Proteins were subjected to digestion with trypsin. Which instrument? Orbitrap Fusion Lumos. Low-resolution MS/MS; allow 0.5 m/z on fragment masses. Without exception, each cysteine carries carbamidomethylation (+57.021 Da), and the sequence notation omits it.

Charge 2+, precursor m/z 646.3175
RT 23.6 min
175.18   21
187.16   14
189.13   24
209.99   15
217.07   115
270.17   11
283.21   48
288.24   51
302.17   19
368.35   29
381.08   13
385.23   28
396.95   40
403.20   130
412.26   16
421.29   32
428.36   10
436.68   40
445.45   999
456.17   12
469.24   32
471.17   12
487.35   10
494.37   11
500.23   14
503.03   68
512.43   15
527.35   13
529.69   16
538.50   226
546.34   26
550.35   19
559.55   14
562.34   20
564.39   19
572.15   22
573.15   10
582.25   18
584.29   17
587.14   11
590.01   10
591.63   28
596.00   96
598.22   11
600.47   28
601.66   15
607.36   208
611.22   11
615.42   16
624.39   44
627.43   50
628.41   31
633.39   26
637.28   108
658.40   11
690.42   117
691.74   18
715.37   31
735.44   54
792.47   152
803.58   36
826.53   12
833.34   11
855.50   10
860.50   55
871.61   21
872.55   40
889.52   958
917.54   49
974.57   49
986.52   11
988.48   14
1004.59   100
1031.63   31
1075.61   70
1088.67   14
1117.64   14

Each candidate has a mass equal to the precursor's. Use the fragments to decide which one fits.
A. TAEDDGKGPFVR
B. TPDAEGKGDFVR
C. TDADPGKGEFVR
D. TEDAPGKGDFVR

TDADPGKGEFVR, candidate C. Matched b and y ions: 9 for A, 8 for B, 23 for C and 7 for D.

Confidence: 99%
Fragment matches: 445.45 -> y(8)(2+), 889.52 -> y(8), 538.50 -> y(10)(2+), 607.36 -> y(5), 792.47 -> y(7), 403.20 -> b(4), 217.07 -> b(2), 637.28 -> parent-18(2+), 1004.59 -> y(9), 596.00 -> y(11)(2+), 1075.61 -> y(10), 503.03 -> y(9)(2+), 735.44 -> y(6), 288.24 -> b(3), 872.55 -> y(8)-17, 396.95 -> y(7)(2+), 421.29 -> y(3), 368.35 -> y(6)(2+), 385.23 -> b(4)-18, 189.13 -> a(2), 175.18 -> y(1)